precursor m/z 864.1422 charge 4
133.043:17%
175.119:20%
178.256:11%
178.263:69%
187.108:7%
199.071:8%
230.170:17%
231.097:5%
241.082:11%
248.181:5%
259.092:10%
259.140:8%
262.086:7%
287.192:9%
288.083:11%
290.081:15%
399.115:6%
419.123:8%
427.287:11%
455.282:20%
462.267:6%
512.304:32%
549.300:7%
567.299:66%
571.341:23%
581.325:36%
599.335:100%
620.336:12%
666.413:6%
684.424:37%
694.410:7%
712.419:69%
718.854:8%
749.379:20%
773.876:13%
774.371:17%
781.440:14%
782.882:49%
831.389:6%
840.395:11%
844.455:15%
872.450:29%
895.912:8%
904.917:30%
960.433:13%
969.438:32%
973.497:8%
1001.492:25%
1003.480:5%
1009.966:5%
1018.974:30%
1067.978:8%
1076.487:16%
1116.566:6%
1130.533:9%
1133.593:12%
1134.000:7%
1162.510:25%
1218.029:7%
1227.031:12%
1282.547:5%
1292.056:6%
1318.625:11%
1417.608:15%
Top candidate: [+229.1629]-GPAGSLC[+57.0215]EEGDDVEEDQTSDLRDEASSVTR (confidence 99%)
Modifications: a TMT 6/10/11-plex tag on the N-terminus and carbamidomethylation on C7 | Chemical formula: C134[13C]4H222N39[15N]O61S | Error: +2.1 ppm | Intensity explained: 89% | Precursor neutral mass: 3452.540 Da | Residues whose order the peaks leave open: P2-A3, T18-D20, L21-D23, S27-T29
Peaks accounted for:
imm. C(cam): 133.043
y1: 175.119
int SV: 187.108
tag ion: 230.170
int EE-CO: 231.097
int EE-H2O: 241.082
int EE: 259.092
y2-NH3: 259.140
int C[+57.0215]E-CO: 262.086
b1: 287.192
int GDD: 288.083
int C[+57.0215]E: 290.081
int C[+57.0215]EE: 419.123
a3: 427.287
b3: 455.282
y4: 462.267
b4: 512.304
y5: 549.300
y10++: 567.299
a5: 571.341
b5-H2O: 581.325
b5: 599.335
y6: 620.336
a6: 684.424
b6-H2O: 694.410
b6: 712.419
y13++: 718.854
y7: 749.379
y14-H2O++: 773.876
y14-NH3++: 774.371
y14++: 782.882
y15-H2O++: 831.389
y15++: 840.395
a7: 844.455
b7: 872.450
y16-H2O++: 895.912
y16++: 904.917
y17-H2O++: 960.433
y17++: 969.438
a8: 973.497
b8: 1001.492
y9-NH3: 1003.480
y18-H2O++: 1009.966
y18++: 1018.974
y19-NH3++: 1067.978
y19++: 1076.487
y10-NH3: 1116.566
b9: 1130.533
y10: 1133.593
y20++: 1134.000
y21++: 1162.510
y22-H2O++: 1218.029
y22++: 1227.031
y23-H2O++: 1282.547
y12-NH3: 1318.625
b12: 1417.608

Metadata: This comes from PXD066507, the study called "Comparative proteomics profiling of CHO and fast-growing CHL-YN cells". Origin (species): Cricetulus griseus. Sample conditions: tmt channels: CHO-K1-IgG cells, CHL-YN-IgG cells, lung tissue (triplicates); fraction: 23. Peptides were produced with trypsin as the protease. Recorded with HCD fragmentation (instrument: Orbitrap Fusion Lumos).